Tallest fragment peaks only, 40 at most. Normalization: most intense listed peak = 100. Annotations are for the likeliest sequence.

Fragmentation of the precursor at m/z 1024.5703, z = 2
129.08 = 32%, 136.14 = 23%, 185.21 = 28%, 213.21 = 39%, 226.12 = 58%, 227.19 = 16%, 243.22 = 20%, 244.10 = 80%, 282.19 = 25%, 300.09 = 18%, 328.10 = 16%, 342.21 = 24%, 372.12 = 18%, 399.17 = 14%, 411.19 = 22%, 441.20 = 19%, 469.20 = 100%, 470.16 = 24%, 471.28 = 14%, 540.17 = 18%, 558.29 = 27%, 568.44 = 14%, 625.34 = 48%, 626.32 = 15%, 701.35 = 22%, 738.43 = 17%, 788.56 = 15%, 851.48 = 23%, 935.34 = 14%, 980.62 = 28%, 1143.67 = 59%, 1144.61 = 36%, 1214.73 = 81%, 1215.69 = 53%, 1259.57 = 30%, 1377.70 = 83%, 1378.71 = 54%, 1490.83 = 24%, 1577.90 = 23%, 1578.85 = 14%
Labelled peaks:
244.10 y2 +PK
372.12 y3 +K
469.20 y4 +P
568.44 y5 +V
625.34 y6 +G
738.43 y7 +L
851.48 y8 +L
980.62 y9 +E
1143.67 y10 +Y
1214.73 y11 +A
1377.70 y12 +Y
1490.83 y13 +L
1577.90 y14 +S
213.21 b2 +VL
342.21 b3 +E
471.28 b4 +E
558.29 b5 +S
129.08 y1-H2O
226.12 y2-H2O
540.17 b5-H2O
185.21 a2
136.14 Imm-Y
470.16 y4 13C
626.32 y6 13C
1144.61 y10 13C
1215.69 y11 13C
1378.71 y12 13C
1578.85 y14 13C
Best candidate: VLEESLYAYELLGVPKPK
Match probability: 99%
Monoisotopic mass: 2047.1241 Da
Intensity explained: 82%
Bonds covered: 15 of 17
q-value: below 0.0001
Residues whose order the peaks leave open: V1-L2, P17-K18

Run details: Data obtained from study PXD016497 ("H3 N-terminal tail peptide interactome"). The sample originates from Xenopus laevis. The sample: material: egg extract; extract: biotinylated H3.3 N-terminal tail peptide pull-down, streptavidin beads. Protease: trypsin. Fragmentation was carried out by HCD, with Orbitrap Fusion as the instrument. Fragments were measured at unit resolution, so match them within 0.5 m/z.